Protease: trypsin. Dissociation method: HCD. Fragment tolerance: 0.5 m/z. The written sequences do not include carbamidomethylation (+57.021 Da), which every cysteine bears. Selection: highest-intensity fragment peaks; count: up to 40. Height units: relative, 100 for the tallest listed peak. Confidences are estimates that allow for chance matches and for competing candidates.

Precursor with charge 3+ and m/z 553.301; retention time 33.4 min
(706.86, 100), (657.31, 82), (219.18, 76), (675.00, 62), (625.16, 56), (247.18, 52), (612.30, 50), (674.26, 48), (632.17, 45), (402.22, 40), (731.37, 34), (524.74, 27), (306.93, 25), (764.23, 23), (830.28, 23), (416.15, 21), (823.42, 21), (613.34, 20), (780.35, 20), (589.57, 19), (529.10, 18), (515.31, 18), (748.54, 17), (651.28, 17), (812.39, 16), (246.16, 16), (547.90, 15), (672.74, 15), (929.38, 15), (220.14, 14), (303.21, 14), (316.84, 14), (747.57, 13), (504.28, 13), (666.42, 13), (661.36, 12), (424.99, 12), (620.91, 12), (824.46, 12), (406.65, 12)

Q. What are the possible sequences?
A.
1. VFVAM[+15.9949]RDPNPLVAGR - 0.99

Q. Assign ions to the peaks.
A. a(2) 219.18 | b(2) 247.18 | y(3) 303.21 | y(6)++ 306.93 | y(4) 402.22 | y(5) 515.31 | y(10)++ 547.90 | y(6) 612.30 | y(6) 13C 613.34 | y(12)++ 657.31 | y(13)++ 706.86 | y(14)++ 780.35 | y(8) 823.42 | y(8) 13C 824.46

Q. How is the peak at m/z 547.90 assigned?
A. Peak m/z 547.90 -> y(10)++: the last 10 residues (RDPNPLVAGR), charge 2+.

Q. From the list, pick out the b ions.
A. b2.